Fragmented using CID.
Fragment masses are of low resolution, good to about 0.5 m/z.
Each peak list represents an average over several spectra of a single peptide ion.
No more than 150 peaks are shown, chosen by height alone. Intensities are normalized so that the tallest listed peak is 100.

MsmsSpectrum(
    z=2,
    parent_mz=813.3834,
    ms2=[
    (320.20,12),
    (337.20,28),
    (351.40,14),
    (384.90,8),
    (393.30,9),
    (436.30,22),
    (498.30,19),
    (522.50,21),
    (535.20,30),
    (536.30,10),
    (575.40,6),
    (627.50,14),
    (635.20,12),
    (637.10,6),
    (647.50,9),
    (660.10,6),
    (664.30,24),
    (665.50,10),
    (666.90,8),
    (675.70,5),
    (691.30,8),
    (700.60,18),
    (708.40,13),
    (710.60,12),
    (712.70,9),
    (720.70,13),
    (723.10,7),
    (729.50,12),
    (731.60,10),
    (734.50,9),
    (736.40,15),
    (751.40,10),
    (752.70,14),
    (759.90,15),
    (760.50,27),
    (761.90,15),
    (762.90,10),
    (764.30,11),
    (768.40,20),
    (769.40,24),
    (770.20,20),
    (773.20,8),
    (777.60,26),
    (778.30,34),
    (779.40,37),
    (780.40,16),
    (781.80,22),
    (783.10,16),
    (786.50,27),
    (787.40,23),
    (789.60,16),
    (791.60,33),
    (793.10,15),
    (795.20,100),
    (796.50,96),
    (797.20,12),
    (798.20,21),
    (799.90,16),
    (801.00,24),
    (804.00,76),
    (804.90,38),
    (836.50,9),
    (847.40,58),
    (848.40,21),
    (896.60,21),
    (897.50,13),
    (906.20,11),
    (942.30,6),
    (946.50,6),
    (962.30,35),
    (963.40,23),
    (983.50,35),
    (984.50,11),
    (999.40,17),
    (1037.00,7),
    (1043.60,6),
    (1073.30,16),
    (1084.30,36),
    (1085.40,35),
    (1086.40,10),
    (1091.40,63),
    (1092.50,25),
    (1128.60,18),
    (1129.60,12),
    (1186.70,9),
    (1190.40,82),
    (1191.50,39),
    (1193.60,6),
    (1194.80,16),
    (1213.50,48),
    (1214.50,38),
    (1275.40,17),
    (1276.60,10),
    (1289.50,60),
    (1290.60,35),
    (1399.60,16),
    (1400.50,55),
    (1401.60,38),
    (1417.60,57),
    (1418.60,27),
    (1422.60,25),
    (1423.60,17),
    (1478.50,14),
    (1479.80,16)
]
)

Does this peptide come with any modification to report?
None.

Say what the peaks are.
320.20 -> b_3-NH3, 337.20 -> b_3, 436.30 -> b_4, 498.30 -> y_4, 535.20 -> b_5, 536.30 -> b_5 iso1, 664.30 -> b_6, 773.20 -> y_6-NH3, 778.30 -> y_13++, 779.40 -> b_7, 780.40 -> b_7 iso1, 804.00 -> p-H2O++, 836.50 -> b_8, 847.40 -> y_7, 848.40 -> y_7 iso1, 962.30 -> y_8, 963.40 -> y_8 iso1, 999.40 -> b_9, 1091.40 -> y_9, 1092.50 -> y_9 iso1, 1128.60 -> b_10, 1129.60 -> b_10 iso1, 1190.40 -> y_10, 1191.50 -> y_10 iso1, 1275.40 -> b_11, 1276.60 -> b_11 iso1, 1289.50 -> y_11, 1290.60 -> y_11 iso1, 1399.60 -> y_12-H2O, 1417.60 -> y_12, 1418.60 -> y_12 iso1, 1422.60 -> b_12, 1423.60 -> b_12 iso1

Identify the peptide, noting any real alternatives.
AHQVVEDGYEFFGK
Estimated probability: 0.99

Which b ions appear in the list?
b3, b4, b5, b6, b7, b8, b9, b10, b11 and b12.

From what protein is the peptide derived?
Serine/threonine-protein phosphatase PP1-2 (sds21, P23880), residues 243 to 256.

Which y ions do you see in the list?
y4, y7, y8, y9, y10, y11, y12 and y13.